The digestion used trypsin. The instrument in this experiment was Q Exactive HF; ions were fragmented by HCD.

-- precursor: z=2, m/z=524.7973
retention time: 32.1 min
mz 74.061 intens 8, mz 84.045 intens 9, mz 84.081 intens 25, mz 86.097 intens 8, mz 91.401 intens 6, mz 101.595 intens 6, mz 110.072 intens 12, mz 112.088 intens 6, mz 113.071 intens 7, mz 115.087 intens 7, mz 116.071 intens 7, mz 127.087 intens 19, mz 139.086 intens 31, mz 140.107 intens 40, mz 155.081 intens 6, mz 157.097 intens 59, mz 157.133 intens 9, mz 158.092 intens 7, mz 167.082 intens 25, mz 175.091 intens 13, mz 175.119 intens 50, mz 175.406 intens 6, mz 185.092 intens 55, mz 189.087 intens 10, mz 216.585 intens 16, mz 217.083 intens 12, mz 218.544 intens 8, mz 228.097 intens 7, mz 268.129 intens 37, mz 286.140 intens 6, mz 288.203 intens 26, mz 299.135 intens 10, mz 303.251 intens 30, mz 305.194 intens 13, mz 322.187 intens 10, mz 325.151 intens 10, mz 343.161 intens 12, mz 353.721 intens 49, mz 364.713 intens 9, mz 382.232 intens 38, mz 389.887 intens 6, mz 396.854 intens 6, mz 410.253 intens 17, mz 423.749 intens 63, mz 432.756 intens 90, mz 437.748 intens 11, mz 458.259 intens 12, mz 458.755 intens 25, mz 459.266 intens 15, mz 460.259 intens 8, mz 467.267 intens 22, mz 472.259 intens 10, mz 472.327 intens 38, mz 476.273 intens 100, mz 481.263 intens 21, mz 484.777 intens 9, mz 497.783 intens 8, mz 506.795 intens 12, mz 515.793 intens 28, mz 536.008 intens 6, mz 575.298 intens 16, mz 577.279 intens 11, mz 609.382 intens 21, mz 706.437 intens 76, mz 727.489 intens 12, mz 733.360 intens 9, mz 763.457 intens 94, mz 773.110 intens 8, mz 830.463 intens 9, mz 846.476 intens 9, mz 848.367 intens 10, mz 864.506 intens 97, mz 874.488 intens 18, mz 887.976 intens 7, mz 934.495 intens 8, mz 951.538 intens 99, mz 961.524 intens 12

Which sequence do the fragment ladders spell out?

With a charge of 2+, the precursor at m/z 524.7973 amounts to 1047.580 Da as a neutral molecule.

Beginning at water plus a proton (19.018), read the y ions from the C-terminus:
y1 175.119: +156.101 = R
y2 288.203: +113.084 = L/I
y ion 472.327: +184.124 = a gap that may be A + L/I (this step gives no order)
y ion 609.382: +137.055 = H
y ion 706.437: +97.055 = P
y ion 763.457: +57.020 = G
y ion 864.506: +101.049 = T
y ion 951.538: +87.032 = S
Subtracting the last y ion from MH+: 97.05 = P

Take a proton (1.007) as the start and read the b series from the N-terminus:
b2 185.092: +184.085 = a gap that may be P + S (this step gives no order)
b3 286.140: +101.048 = T
b4 343.161: +57.021 = G
b6 577.279: +234.118 = a gap that may be A + Y, or F + S, or H + P (this step gives no order)
Between the last b ion and the whole peptide (MH+ - H2O): 453.30 = a stretch of undetermined residues

So far the sequence reads PSTGPH(184.124 Da)LR, with masses in place of the unread parts. Any L could be I.

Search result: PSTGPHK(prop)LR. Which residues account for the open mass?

The gap of 184.124 is K(prop), calculated 184.121.
Peptide mass: 1047.583 Da (calculated).

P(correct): 0.90
Peak annotations: 74.061 [T immonium], 86.097 [L/I immonium], 110.072 [H immonium], 112.088 [R-NH3 immonium], 127.087 [int. GP-CO], 155.081 [int. GP], 157.097 [a2], 158.092 [y1-NH3], 167.082 [b2-H2O], 175.119 [y1], 185.092 [b2], 189.087 [int. ST], 268.129 [b3-H2O], 286.140 [b3], 288.203 [y2], 305.194 [y4++], 322.187 [int. HK(prop)], 325.151 [b4-H2O], 343.161 [b4], 353.721 [y5++], 382.232 [y6++], 423.749 [y7-H2O++], 432.756 [y7++], 467.267 [y8-H2O++], 472.327 [y3], 476.273 [y8++], 515.793 [prec-H2O++], 577.279 [b6], 609.382 [y4], 706.437 [y5], 763.457 [y6], 864.506 [y7], 951.538 [y8]